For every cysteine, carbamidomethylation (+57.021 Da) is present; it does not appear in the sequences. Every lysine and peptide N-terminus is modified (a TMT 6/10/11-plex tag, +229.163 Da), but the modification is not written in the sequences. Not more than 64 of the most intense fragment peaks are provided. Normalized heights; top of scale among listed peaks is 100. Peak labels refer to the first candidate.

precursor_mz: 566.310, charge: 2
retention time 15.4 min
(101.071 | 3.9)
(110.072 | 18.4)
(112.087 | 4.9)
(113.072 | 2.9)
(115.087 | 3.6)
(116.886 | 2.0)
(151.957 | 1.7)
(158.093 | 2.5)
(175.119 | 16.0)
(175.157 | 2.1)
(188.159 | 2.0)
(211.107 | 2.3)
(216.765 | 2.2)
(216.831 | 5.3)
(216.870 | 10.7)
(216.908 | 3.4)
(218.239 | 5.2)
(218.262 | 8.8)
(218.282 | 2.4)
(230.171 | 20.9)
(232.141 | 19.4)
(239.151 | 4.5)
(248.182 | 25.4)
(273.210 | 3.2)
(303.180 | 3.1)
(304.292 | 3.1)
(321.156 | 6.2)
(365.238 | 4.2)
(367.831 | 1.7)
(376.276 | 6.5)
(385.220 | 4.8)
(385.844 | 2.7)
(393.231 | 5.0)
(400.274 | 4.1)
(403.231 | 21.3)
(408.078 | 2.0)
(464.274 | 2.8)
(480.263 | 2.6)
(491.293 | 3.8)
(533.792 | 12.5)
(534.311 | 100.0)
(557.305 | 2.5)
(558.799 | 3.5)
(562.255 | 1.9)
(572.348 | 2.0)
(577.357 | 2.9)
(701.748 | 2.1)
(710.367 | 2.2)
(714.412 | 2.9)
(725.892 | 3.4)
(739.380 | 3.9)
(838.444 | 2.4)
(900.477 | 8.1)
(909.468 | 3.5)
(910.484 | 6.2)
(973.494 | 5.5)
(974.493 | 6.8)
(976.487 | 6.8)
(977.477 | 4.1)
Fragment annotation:
immonium H 110.072
immonium R-NH3 112.087
y1-NH3 158.093
y1 175.119
whole tag 230.171
y2 232.141
a1 365.238
b1 393.231
b2 464.274
parent-H2O²⁺ 557.305
b3 577.357
b4 714.412
y7 739.380
b6 900.477
Potential peptides:
1. YALHADGR - 0.98
PTMs: only the fixed ones
Monoisotopic mass: 1130.6035 Da
Share of listed intensity explained: 27%
Bonds covered: 6 of 7
Organism: Rattus norvegicus
Observed mass: 1130.605 Da

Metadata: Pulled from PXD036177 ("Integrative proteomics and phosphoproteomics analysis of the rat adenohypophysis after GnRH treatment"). The analysed material came from Rattus norvegicus. Sample conditions: material: adenohypophysis; multiplexed conditions: negative control and GnRH (gonadorelin) treated. The enzyme used for digestion was trypsin. For these measurements the instrument was Q Exactive HF and fragmentation was done by HCD.